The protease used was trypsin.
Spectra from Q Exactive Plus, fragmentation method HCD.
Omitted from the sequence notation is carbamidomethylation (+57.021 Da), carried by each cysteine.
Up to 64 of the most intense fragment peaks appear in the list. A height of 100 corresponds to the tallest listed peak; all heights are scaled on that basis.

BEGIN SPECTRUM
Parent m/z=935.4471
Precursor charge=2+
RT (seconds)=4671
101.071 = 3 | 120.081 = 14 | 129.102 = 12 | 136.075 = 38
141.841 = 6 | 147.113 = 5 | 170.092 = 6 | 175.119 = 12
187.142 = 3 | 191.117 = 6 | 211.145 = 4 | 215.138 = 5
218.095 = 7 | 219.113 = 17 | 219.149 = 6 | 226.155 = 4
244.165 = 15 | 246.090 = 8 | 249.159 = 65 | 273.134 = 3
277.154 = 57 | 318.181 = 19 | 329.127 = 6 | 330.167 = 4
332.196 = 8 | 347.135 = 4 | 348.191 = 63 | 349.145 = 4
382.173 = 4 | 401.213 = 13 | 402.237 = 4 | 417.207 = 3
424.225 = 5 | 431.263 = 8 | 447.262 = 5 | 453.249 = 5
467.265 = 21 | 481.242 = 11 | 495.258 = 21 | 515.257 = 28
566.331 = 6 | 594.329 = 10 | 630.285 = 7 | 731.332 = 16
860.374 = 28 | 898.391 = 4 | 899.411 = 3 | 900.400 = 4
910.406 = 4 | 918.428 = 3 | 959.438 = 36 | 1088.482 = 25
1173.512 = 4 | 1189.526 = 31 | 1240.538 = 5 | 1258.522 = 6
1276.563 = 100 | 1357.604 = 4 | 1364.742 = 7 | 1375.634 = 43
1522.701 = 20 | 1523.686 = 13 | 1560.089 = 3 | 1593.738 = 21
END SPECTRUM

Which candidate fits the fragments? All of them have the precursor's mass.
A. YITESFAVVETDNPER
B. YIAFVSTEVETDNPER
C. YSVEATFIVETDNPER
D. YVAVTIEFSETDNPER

Candidate B. b and y ions that find a matching peak: 9 for A, 17 for B, 7 for C and 6 for D.

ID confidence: near certain, 99%
Labelled peaks: [(175.119, "y1"), (401.213, "y3"), (515.257, "y4"), (630.285, "y5"), (731.332, "y6"), (860.374, "y7"), (959.438, "y8"), (1088.482, "y9"), (1189.526, "y10"), (1276.563, "y11"), (1375.634, "y12"), (1522.701, "y13"), (1593.738, "y14"), (277.154, "b2"), (348.191, "b3"), (495.258, "b4"), (594.329, "b5"), (249.159, "a2"), (467.265, "a4"), (566.331, "a5"), (191.117, "AF-28 internal"), (219.113, "AF internal"), (318.181, "AFV internal"), (330.167, "TEV internal"), (332.196, "IAF internal"), (431.263, "IAFV internal"), (120.081, "Imm-F"), (136.075, "Imm-Y")]